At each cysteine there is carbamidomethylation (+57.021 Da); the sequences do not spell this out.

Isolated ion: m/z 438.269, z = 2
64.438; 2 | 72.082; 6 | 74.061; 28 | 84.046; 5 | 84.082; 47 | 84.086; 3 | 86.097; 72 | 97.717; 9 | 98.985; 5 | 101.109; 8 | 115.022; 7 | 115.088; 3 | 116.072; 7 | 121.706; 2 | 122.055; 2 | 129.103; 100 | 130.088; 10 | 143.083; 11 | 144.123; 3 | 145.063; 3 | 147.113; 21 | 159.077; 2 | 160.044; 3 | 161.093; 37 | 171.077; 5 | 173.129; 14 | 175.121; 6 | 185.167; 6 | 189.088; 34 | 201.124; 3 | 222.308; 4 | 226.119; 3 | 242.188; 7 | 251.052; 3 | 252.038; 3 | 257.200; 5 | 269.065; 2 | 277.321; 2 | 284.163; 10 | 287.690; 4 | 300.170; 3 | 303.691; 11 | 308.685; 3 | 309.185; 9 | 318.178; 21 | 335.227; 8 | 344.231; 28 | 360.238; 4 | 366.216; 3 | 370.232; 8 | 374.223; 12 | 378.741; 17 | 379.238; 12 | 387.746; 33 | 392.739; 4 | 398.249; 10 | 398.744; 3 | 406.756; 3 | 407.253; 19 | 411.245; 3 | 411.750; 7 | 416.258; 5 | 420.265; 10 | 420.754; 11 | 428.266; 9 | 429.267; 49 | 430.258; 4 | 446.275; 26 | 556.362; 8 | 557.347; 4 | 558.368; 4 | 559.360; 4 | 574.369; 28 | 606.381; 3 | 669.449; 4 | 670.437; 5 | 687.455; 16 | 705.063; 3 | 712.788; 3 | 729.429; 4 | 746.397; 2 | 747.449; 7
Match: TSIKKGNK
Estimated probability: 0.99
Mods: none
Monoisotopic mass: 874.5236 Da
Explained intensity: 71%
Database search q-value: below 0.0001
Measured neutral mass: 874.523 Da
Marked peaks: [(74.061, "a1"), (84.082, "K-NH3 immonium"), (86.097, "L/I immonium"), (101.109, "K immonium"), (129.103, "y1-H2O"), (130.088, "y1-NH3"), (147.113, "y1"), (161.093, "a2"), (171.077, "b2-H2O"), (173.129, "internal SI-CO"), (189.088, "b2"), (201.124, "internal SI"), (242.188, "internal IK"), (257.200, "internal KK"), (284.163, "b3-H2O"), (287.690, "y5 2+"), (300.170, "y3-H2O"), (318.178, "y3"), (344.231, "y6 2+"), (378.741, "y7-H2O 2+"), (379.238, "y7-NH3 2+"), (387.746, "y7 2+"), (428.266, "y4-H2O"), (429.267, "precursor-H2O 2+"), (446.275, "y4"), (557.347, "y5-NH3"), (558.368, "b5"), (574.369, "y5"), (670.437, "y6-NH3"), (687.455, "y6"), (729.429, "b7")]

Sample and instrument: The biological source of the sample is Staphylococcus aureus. Experimental condition: material: cytoplasmic proteins; method: label-free nanoLC-MS/MS. Proteolytic enzyme: trypsin.